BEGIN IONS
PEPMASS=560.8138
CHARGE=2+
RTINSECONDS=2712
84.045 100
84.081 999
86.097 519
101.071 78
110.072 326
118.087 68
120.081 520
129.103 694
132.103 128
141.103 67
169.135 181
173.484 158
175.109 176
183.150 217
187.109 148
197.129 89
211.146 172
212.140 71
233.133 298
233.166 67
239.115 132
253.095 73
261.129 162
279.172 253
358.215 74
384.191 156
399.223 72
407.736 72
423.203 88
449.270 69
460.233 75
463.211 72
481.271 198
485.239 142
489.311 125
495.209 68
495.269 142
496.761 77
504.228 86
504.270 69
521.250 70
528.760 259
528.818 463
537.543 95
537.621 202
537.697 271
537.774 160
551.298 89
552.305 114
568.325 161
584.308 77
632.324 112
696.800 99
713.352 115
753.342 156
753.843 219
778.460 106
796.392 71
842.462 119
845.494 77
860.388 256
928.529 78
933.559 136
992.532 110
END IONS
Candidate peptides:
1. KM[+15.9949]NNKPLFL | 99%
Modifications: oxidation on M2 | Formula: C51H85N13O13S | Theoretical neutral mass: 1119.6111 Da | Mass error: +1.8 ppm | Source protein: Tensin-1 (TNS1, Q9HBL0) | Taxon: Homo sapiens | Order taken from the database: P6-L7
Ion assignments: imm(K-NH3) 84.08 | imm(L/I) 86.10 | imm(F) 120.08 | y(1) 132.10 | b(2)-CH4SO 212.14 | y(2) 279.17 | int. PLF 358.22 | y(4) 489.31 | b(8)++ 495.27 | b(4) 504.23 | p-CH4SO++ 528.82 | p-NH3++ 552.31 | b(5)-CH4SO 568.33 | b(5) 632.32 | b(7)-CH4SO 778.46 | b(7) 842.46 | y(7) 845.49 | y(8)-CH4SO 928.53 | y(8) 992.53

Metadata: The sample was obtained from Homo sapiens. Sample details: run type: fraction series; strain: SK-N-MC expressing HLA-A*02:01; material: cells; health: Ewing sarcoma; treatment: interferon gamma; dose: 100 IU/mL; time: 24 h; extract: HLA class I peptides (bb7.2 immunoprecipitation); fraction: 3. These are peptides measured without any protease digest. Run on Orbitrap Fusion, fragmented with HCD.